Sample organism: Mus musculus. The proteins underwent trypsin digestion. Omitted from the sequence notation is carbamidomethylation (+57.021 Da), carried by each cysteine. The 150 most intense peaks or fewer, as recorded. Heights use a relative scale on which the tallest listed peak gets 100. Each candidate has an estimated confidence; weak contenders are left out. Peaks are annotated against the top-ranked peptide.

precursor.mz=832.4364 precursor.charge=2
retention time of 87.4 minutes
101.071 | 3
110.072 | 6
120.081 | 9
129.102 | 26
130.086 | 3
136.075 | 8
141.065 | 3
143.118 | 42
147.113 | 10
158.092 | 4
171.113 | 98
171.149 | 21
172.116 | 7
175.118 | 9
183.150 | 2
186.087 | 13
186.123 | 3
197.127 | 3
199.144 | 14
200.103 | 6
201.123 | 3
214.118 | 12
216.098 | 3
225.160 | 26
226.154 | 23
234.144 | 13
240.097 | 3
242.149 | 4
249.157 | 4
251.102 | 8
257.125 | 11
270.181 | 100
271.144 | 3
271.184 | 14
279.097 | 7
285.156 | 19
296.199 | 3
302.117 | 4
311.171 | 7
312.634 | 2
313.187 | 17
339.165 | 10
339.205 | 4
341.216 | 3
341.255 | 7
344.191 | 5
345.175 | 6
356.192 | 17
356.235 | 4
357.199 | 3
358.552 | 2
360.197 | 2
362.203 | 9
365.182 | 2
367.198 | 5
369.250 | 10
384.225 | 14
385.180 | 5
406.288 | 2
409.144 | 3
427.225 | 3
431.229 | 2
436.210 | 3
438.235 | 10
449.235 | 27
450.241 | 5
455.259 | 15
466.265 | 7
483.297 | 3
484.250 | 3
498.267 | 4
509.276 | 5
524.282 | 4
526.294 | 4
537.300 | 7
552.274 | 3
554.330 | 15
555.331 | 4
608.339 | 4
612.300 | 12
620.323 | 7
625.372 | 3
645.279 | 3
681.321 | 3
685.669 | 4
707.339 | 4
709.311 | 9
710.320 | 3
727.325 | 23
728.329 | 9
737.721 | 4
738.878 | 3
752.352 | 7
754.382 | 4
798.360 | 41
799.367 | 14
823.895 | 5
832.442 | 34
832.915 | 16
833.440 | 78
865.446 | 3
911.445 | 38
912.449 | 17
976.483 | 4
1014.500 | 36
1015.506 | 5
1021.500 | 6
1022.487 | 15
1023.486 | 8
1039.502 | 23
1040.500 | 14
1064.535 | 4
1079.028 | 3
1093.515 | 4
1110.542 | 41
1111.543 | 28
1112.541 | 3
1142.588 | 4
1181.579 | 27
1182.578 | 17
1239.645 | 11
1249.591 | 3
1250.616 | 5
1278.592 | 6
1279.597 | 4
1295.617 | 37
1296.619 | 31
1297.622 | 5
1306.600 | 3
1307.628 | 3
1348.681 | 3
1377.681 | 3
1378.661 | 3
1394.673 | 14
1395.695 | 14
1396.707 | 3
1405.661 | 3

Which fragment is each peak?
270.181 (b3); 171.113 (b2); 143.118 (a2); 1110.542 (y10); 798.360 (y7); 911.445 (y8); 1295.617 (y12); 1296.619 (y12 M+1); 1111.543 (y10 M+1); 449.235 (y4); 1181.579 (y11); 129.102 (y1-H2O); 1039.502 (y9); 727.325 (y6); 171.149 (VV-CO internal); 285.156 (VNA internal); 912.449 (y8 M+1); 313.187 (VVN internal); 356.192 (VNAA internal); 1182.578 (y11 M+1); 554.330 (b6); 1022.487 (y9-NH3); 199.144 (VV internal); 799.367 (y7 M+1); 384.225 (VVNA internal); 271.184 (b3 M+1); 1040.500 (y9 M+1); 186.087 (NA internal); 234.144 (y2); 612.300 (y5); 214.118 (VN internal); 257.125 (NAA internal); 147.113 (y1); 369.250 (b4); 362.203 (y3); 709.311 (y6-H2O); 728.329 (y6 M+1); 1023.486 (y9-NH3 M+1); 136.075 (imm(Y)); 251.102 (YS internal); 279.097 (S[Formyl]Y internal); 537.300 (b6-NH3); 341.255 (a4); 172.116 (b2 M+1); 466.265 (b5-NH3); 1278.592 (y12-NH3); 345.175 (y3-NH3); 200.103 (AQ internal); 1021.500 (y9-H2O); 385.180 (NAAQ internal); 1297.622 (y12 M+2); 344.191 (y3-H2O); 450.241 (y4 M+1); 1279.597 (y12-NH3 M+1); 555.331 (b6 M+1); 242.149 (QL internal); 608.339 (b7-NH3); 158.092 (NA-CO internal); 1093.515 (y10-NH3); 625.372 (b7); 130.086 (y1-NH3); 1112.541 (y10 M+2); 483.297 (b5); 101.071 (imm(Q)); 710.320 (y6-H2O M+1); 216.098 (SQ internal); 357.199 (VNAA internal M+1); 186.123 (VN-CO internal); 431.229 (y4-H2O)

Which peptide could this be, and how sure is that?
AVVVNAAQLAS[Formyl]YSQSK (prob. 0.90)

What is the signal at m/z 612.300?
For m/z 612.300, the assignment is y5: the last 5 residues (YSQSK), charge 1+.

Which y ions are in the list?
y1, y2, y3, y4, y5, y6, y7, y8, y9, y10, y11 and y12.

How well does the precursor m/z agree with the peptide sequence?
+0.3 ppm, based on a calculated m/z of 832.4361.

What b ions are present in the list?
b2, b3, b4, b5, b6 and b7.